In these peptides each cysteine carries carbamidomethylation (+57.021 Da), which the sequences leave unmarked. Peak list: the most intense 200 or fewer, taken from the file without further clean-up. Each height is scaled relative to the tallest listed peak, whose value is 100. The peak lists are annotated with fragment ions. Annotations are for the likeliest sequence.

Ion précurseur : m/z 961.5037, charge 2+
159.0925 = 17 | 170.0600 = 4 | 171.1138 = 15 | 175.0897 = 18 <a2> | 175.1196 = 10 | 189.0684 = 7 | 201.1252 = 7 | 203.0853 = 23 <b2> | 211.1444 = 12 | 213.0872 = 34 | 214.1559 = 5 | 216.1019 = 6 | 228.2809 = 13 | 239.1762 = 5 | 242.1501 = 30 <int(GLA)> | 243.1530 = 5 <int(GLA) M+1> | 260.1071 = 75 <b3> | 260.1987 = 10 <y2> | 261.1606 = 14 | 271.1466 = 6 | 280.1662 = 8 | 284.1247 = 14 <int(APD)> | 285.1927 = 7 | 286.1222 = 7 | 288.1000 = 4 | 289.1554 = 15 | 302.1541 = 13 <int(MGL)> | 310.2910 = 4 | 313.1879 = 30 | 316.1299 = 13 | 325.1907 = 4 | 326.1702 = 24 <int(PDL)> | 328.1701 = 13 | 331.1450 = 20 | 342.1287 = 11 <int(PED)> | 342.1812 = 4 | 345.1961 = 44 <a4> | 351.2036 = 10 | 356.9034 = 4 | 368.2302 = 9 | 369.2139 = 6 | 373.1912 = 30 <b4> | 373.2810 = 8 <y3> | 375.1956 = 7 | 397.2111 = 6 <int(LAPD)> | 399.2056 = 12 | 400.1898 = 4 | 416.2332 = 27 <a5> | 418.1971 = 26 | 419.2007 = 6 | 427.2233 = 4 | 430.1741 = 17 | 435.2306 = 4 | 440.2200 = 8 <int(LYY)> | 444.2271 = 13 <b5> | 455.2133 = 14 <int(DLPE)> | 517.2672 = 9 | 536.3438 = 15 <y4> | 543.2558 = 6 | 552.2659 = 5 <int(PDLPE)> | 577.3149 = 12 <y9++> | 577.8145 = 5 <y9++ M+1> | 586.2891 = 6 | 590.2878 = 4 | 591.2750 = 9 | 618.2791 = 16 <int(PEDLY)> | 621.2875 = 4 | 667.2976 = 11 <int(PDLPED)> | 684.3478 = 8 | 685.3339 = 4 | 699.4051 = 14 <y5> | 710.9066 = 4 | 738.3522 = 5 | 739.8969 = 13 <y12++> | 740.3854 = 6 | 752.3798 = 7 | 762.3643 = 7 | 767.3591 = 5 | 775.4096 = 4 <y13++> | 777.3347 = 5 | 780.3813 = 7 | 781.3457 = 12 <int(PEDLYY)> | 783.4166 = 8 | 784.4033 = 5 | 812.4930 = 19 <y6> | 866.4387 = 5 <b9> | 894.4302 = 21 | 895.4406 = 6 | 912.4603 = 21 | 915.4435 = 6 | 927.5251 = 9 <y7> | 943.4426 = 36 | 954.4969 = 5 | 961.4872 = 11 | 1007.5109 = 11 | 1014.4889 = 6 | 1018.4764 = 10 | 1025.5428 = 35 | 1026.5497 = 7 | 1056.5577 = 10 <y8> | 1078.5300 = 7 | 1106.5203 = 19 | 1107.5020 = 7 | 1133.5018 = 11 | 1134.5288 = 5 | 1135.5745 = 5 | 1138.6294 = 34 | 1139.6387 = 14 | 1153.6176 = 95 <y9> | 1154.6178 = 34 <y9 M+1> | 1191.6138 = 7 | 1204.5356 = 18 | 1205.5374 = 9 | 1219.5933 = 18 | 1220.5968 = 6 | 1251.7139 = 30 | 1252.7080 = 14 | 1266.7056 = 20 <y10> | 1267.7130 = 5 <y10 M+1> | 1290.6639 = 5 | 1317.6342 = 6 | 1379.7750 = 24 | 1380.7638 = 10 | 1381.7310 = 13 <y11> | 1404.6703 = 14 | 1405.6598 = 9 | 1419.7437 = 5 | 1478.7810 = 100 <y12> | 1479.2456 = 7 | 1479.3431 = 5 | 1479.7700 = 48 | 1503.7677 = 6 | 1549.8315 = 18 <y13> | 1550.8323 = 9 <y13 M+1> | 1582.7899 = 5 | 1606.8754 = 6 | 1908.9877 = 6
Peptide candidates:
1) AMGLAPDLPEDLYYLIK (confident, 99%)
Modified residues: none | Formula: C90H140N18O26S | Calculated mass: 1920.9907 Da | Matched intensity: 44% | Backbone bonds with an ion: 14 of 16 | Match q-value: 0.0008 | Source protein: Small ribosomal subunit protein uS15 (RpS13, Q5UAN0) | Species: Bombyx mori

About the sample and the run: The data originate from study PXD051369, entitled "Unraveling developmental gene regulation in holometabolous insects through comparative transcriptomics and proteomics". The specimen is from Bombyx mori. Sample details: material: whole animal; time: pupa, day 3 post-pupation; stage: pupa. Digested with trypsin. Spectra from Orbitrap Exploris 480, fragmentation method HCD.